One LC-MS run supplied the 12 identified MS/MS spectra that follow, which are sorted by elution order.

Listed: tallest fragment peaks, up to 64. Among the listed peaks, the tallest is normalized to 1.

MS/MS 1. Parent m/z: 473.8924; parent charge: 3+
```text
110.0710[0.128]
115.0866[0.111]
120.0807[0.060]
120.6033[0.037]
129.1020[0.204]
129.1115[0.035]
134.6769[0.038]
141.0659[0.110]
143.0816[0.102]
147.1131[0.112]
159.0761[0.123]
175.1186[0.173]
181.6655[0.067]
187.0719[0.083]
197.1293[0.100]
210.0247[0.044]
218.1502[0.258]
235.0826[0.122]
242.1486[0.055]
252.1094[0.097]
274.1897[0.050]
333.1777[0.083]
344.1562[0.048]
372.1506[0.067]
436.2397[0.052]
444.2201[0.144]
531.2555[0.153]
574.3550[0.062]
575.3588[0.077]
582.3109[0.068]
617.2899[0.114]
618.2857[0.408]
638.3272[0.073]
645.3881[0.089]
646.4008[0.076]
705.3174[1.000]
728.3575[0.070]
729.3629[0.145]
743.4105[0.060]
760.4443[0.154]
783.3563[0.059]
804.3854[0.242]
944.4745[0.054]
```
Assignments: y1 +R = 175.1186, y2 +V = 274.1897, y5 +GNH = 582.3109, y9 = 944.4745, b2 +NH = 252.1094, b2-17 = 235.0826, Imm-H = 110.0710, Imm-F = 120.0807
Best hit: NHHSAGSFGNHVR
Confidence: 0.90
Probable second peptide in the scan: GENALKDAK [z=2] - y1 = 147.1131, b2 = 187.0719, y2 = 218.1502, y3 = 333.1777, b4 = 372.1506, y5 = 574.3550, b7 = 728.3575

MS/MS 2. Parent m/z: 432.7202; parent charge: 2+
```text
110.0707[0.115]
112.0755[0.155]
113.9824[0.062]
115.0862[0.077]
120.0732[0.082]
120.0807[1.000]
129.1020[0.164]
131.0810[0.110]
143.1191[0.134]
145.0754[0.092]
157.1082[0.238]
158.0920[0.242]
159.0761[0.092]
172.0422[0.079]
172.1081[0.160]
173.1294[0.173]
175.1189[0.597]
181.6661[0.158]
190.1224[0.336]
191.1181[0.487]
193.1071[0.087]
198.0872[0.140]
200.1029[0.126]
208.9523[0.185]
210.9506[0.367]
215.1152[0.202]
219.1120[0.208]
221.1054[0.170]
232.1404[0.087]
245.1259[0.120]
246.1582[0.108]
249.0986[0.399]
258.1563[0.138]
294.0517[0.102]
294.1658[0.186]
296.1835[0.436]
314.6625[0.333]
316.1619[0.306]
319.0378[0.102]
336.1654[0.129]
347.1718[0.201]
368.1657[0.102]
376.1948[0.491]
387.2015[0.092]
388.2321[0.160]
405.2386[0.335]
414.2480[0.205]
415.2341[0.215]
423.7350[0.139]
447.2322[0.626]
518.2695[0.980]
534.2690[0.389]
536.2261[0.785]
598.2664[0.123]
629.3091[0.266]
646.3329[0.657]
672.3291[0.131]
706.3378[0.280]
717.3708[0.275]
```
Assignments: y1 +R = 175.1189, y4 +GGS = 376.1948, y5 +A = 447.2322, y6 +A = 518.2695, y7 +Q = 646.3329, y8 +A = 717.3708, b2 +FA = 219.1120, b3 +Q = 347.1718, y1-18 = 157.1082, y1-17 = 158.0920, y2-17 = 245.1259, y5-18^2 = 215.1152, y7-17 = 629.3091, y7-18^2 = 314.6625, a2 = 191.1181, internal AQ-28 = 172.1081, internal AQ = 200.1029, Imm-F = 120.0807
Best hit: FAQAAGGSR
Confidence: 0.99

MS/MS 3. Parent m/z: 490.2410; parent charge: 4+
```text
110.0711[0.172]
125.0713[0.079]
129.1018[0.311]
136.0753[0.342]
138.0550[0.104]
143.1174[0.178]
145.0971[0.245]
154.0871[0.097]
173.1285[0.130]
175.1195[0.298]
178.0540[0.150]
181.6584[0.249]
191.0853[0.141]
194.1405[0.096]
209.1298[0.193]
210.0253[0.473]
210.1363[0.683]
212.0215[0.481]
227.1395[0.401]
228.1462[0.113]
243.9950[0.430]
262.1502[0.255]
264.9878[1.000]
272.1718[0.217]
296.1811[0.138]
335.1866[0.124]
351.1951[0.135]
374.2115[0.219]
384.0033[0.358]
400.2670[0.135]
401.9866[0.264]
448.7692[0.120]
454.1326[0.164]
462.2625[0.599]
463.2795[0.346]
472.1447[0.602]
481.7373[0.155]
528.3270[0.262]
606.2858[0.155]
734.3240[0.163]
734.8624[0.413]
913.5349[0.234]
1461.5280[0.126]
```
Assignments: y1 +R = 175.1195, y2 +P = 272.1718, y3 +K = 400.2670, y4 +Q = 528.3270, y14^2 = 734.8624, a2 = 145.0971, Imm-H = 110.0711
Best hit: TAM(ox)AVSDDTHTGGAVQKPR
Confidence: 0.90

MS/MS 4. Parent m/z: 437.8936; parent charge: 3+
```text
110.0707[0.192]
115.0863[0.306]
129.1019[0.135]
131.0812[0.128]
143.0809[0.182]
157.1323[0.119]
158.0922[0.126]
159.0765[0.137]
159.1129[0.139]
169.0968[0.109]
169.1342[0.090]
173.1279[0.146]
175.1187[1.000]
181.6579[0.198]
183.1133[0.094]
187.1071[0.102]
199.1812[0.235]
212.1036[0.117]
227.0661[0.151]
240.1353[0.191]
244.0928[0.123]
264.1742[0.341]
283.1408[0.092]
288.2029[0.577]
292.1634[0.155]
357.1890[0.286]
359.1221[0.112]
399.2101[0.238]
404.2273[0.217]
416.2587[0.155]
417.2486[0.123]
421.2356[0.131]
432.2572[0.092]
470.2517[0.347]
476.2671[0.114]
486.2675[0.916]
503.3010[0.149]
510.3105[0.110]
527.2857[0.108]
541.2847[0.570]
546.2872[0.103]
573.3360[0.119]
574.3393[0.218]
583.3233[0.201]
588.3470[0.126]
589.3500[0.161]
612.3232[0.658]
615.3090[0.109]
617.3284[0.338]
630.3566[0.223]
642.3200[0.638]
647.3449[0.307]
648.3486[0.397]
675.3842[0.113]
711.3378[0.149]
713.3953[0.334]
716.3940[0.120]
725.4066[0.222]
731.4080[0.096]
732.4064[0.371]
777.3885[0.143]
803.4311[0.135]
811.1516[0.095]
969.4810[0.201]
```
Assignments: y1 +R = 175.1187, y4 +PVD = 486.2675, y5 +P = 583.3233, y5^2 = 292.1634, b3 +RAE = 357.1890, b6 +LGD = 642.3200, y1-17 = 158.0922, b7-18 = 711.3378
Best hit: RAELGDSPPVDR
Confidence: 0.99
Probable second peptide in the scan: ASVAEIER [z=2] - b2 = 159.0765, y3 = 417.2486, y4 = 546.2872, y5 = 617.3284, y6 = 716.3940, y7 = 803.4311

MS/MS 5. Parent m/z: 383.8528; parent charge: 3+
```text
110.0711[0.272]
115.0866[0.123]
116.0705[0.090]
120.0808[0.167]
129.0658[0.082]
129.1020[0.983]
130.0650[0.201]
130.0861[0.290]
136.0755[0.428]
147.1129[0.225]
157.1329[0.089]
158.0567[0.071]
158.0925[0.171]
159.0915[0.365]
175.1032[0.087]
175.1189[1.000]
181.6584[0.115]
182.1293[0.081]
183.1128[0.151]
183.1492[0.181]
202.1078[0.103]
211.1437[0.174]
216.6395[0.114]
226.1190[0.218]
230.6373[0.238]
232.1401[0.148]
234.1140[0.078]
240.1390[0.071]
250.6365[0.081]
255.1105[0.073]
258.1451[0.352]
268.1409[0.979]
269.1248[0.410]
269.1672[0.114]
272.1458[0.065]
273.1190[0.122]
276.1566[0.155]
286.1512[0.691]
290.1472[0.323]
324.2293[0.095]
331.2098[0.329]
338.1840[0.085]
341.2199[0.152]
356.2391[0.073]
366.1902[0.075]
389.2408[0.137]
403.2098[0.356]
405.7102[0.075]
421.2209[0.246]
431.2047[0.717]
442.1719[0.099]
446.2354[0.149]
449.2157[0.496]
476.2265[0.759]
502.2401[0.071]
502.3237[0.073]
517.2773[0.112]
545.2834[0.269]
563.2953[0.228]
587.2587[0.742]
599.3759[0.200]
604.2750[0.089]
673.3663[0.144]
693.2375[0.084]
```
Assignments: y1 +R = 175.1189, y2 +D = 290.1472, y3 +W = 476.2265, b2 +ER = 286.1512, b3 +Y = 449.2157, y1-17 = 158.0925, y2-17 = 273.1190, y4-17 = 587.2587, y7-17^2 = 502.2401, b2-18 = 268.1409, b2-17 = 269.1248, b3-18 = 431.2047, a3 = 421.2209, internal PQ = 226.1190, internal RYPQ = 545.2834, Imm-Y = 136.0755, Imm-W = 159.0915
Best hit: ERYPQWDR
Confidence: 0.99

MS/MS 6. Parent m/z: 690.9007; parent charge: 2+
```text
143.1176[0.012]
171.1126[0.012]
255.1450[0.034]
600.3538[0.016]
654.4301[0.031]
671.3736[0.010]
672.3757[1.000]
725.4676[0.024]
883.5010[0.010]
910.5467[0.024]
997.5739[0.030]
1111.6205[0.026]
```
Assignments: y6 = 654.4301, y7 +A = 725.4676, y9 +GQ = 910.5467, y10 +S = 997.5739, y11 +N = 1111.6205, b2 +AV = 171.1126, a2 = 143.1176
Best hit: AVVNSGQAPVIVAR
Confidence: 0.90

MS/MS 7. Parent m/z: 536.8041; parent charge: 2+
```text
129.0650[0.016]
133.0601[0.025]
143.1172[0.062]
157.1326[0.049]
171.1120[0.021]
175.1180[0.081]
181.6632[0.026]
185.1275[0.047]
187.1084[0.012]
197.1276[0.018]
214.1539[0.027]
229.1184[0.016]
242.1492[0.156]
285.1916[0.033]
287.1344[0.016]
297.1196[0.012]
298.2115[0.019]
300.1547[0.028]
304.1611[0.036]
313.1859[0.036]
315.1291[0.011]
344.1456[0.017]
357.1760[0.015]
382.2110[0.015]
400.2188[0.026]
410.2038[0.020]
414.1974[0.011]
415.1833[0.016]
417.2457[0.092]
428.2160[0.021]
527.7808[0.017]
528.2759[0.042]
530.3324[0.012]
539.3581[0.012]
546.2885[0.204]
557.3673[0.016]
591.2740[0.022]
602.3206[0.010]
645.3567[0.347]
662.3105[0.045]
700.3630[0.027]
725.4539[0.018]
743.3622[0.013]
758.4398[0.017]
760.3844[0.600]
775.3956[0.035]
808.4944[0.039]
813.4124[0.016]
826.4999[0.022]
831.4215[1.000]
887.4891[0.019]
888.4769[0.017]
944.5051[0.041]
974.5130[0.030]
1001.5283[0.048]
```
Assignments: y1 +R = 175.1180, y5 = 591.2740, y6 +A = 662.3105, y7 +L = 775.3956, y8 +L = 888.4769, b2 +AL = 185.1275, b3 +L = 298.2115, b6 +LAG = 539.3581, y5-18^2 = 287.1344, a2 = 157.1326
Best hit: ALLLAGEETR
Confidence: 0.90
Probable second peptide in the scan: AGIADVEIER [z=2] - b2 = 129.0650, b3 = 242.1492, y2 = 304.1611, b4 = 313.1859, y3 = 417.2457, b5 = 428.2160, y4 = 546.2885, y5 = 645.3567, y6 = 760.3844, y7 = 831.4215, y8 = 944.5051, y9 = 1001.5283

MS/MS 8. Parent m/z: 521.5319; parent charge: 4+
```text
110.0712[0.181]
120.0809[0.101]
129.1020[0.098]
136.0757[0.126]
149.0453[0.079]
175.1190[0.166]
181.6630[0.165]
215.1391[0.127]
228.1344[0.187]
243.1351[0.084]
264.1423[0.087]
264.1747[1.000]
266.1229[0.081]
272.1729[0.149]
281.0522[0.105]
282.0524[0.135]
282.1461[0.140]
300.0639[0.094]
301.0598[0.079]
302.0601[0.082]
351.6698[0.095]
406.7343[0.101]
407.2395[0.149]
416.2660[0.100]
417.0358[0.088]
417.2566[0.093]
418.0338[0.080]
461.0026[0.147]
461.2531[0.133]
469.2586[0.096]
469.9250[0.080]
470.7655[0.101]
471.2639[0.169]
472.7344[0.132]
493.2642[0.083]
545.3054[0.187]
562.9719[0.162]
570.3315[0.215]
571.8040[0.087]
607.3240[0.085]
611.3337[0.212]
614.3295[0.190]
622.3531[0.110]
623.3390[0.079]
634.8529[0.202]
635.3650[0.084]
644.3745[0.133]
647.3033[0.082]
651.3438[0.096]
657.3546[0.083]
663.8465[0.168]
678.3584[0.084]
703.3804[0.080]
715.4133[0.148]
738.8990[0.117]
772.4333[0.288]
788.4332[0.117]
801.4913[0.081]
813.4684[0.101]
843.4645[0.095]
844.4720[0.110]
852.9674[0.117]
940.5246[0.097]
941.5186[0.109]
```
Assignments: y1 +R = 175.1190, y2 +P = 272.1729, y4^2 +VR = 264.1747, y8 = 941.5186, y8^2 = 471.2639, y10^2 +VV = 570.3315, y11^2 +E = 634.8529, y12^2 +H = 703.3804, y12^3 = 469.2586, y13^2 +A = 738.8990, y14^2 +V = 788.4332, y16^3 +HQ = 614.3295, y16^4 = 461.0026, y17^3 +E = 657.3546, y17^4 = 493.2642, b2 +IE = 243.1351, b5 +HQV = 607.3240, b6 +A = 678.3584, b8^2 +HE = 472.7344, b10^2 +VV = 571.8040, y15-18^2 = 843.4645, a2 = 215.1391, internal QV = 228.1344, internal HQ = 266.1229, Imm-H = 110.0712, y16^4 M+1 = 461.2531
Best hit: IEHQVAHEVVAEVDVRPR
Confidence: 0.99

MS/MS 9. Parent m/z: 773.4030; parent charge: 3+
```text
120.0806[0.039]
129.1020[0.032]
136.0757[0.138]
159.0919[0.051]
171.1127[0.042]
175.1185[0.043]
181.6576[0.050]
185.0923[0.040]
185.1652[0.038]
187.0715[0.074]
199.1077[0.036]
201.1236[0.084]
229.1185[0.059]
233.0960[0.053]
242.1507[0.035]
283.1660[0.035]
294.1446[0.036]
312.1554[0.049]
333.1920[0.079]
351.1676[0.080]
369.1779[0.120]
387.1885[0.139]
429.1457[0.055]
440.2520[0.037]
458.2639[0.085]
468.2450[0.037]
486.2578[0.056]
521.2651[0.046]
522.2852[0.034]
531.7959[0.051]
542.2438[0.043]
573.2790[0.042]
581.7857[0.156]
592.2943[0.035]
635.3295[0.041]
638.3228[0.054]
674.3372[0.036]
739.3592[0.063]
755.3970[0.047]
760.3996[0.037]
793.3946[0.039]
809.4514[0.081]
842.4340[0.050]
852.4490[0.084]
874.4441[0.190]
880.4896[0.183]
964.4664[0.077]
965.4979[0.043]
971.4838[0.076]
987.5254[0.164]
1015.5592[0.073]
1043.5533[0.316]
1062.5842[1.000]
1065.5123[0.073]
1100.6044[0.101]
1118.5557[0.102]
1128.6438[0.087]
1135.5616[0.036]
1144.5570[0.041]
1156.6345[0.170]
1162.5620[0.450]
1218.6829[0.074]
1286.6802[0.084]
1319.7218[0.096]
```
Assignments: y1 +R = 175.1185, y6 = 635.3295, y8 +SA = 793.3946, y10 +GN = 964.4664, y11 +T = 1065.5123, y12 +P = 1162.5620, y12^2 = 581.7857, y13^2 +I = 638.3228, b7 = 809.4514, b8 +A = 880.4896, b9 +Y = 1043.5533, b9^2 = 522.2852, b10 +I = 1156.6345, b16^2 = 842.4340, y12-18 = 1144.5570, y12-17^2 = 573.2790, a9 = 1015.5592, a10 = 1128.6438, internal PVD = 312.1554, Imm-F = 120.0806, Imm-Y = 136.0757
Best hit: LRPVDLDAYIPTGNSANFAAGR
Confidence: 0.90
Probable second peptide in the scan: EMGELLNENAIWK [z=2] - y2 = 333.1920, y6 = 760.3996, y7 = 874.4441, y8 = 987.5254, y9 = 1100.6044, y11 = 1286.6802

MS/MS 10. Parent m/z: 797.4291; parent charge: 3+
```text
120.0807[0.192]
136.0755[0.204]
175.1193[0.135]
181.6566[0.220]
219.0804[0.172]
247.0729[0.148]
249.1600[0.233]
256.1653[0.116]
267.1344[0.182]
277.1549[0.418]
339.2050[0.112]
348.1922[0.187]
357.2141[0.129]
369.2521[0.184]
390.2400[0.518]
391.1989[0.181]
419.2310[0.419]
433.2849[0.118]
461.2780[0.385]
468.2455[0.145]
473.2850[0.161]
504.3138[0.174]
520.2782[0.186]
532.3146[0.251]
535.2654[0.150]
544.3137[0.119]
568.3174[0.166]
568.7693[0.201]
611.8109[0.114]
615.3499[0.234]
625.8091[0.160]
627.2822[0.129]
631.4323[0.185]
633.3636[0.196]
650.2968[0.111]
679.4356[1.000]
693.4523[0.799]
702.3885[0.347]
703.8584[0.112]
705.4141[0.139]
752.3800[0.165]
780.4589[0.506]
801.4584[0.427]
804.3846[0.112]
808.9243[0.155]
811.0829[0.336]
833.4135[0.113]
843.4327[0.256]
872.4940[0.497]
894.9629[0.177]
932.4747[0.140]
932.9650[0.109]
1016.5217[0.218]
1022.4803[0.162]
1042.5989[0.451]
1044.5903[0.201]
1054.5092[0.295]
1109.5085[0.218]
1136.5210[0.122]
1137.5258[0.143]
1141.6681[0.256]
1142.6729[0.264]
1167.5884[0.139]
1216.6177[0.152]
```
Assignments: y1 +R = 175.1193, y5 = 473.2850, y7 +TQ = 702.3885, y8 +V = 801.4584, y9 +A = 872.4940, y11 +GL = 1042.5989, y12 +V = 1141.6681, b12 = 1136.5210, b12^2 = 568.7693, Imm-F = 120.0807, b12 M+1 = 1137.5258, y12 M+1 = 1142.6729
Best hit: GAGQQHGPAFQGIVGLAVTQAGVAR
Confidence: 0.90

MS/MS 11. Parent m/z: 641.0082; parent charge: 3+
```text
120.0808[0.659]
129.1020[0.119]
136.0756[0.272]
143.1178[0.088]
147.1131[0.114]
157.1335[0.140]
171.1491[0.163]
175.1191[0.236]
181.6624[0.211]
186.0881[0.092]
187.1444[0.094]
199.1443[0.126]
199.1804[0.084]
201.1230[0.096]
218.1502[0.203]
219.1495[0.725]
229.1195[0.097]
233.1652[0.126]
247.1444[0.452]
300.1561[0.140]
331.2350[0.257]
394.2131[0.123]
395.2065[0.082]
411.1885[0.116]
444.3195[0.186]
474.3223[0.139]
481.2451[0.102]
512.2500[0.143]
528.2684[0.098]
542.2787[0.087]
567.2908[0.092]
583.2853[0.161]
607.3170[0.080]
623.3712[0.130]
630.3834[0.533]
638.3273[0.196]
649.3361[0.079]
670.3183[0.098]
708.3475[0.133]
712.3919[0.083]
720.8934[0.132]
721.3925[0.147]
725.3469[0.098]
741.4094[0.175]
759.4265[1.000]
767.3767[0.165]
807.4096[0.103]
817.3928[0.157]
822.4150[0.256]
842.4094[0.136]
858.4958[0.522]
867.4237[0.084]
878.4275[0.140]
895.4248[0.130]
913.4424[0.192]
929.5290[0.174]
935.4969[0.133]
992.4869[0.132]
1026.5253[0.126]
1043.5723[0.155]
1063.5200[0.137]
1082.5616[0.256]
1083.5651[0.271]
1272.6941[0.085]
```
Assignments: y1 +K = 147.1131, y2 +A = 218.1502, y3 +L = 331.2350, y4 +I = 444.3195, y6 +GE = 630.3834, y7 +E = 759.4265, y8 +V = 858.4958, y9 +A = 929.5290, y10 +N = 1043.5723, y15^2 = 720.8934, b2 +VF = 247.1444, b3 +F = 394.2131, b4 +S = 481.2451, b6 +PA = 649.3361, b8 +TG = 807.4096, b10 +AN = 992.4869, b11 +A = 1063.5200, y1-18 = 129.1020, y2-17 = 201.1230, y7-18 = 741.4094, a2 = 219.1495, internal AN = 186.0881, internal VE = 229.1195, internal AVE = 300.1561, internal PATGAN = 512.2500, Imm-F = 120.0808, y15^2 M+1 = 721.3925
Best hit: VFFSPATGANAVEGEILAK
Confidence: 0.99

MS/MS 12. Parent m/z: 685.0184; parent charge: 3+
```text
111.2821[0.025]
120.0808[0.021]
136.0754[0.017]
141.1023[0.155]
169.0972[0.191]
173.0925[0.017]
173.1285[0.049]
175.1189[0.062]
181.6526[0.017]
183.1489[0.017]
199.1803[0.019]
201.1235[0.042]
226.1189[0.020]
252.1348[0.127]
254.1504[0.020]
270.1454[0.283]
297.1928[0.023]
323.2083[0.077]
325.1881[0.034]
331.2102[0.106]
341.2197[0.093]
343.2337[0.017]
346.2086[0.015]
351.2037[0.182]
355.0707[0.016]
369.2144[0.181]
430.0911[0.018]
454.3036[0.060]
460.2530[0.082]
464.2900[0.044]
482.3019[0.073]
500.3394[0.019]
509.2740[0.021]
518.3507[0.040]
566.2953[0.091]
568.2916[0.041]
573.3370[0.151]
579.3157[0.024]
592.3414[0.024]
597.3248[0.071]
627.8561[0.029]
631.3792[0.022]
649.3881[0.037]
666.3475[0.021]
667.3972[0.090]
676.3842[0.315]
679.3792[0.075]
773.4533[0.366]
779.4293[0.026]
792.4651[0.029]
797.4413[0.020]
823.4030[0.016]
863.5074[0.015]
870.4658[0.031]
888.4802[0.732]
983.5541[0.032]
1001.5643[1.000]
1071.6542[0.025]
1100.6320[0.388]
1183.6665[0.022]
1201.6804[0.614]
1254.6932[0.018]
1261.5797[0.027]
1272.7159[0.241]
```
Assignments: y3 +AQK = 346.2086, y4 +Y = 509.2740, y5 +G = 566.2953, y6 +I = 679.3792, y7 +L = 792.4651, y8 +A = 863.5074, b4 = 325.1881, b6 +GW = 568.2916, b13 = 1261.5797, a4 = 297.1928, Imm-F = 120.0808, Imm-Y = 136.0754
Best hit: VAGPGWTATFSDALIGYAQK
Confidence: 0.90

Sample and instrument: The sample originates from Mycobacterium tuberculosis H37Rv. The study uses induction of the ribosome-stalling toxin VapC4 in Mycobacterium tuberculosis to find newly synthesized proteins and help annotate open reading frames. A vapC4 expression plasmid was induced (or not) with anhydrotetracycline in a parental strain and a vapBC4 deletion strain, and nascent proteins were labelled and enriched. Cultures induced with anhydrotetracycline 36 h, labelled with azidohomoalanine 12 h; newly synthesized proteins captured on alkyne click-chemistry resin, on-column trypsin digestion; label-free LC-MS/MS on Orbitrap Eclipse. Protein digestion was performed with trypsin. Spectrometer: Orbitrap Eclipse.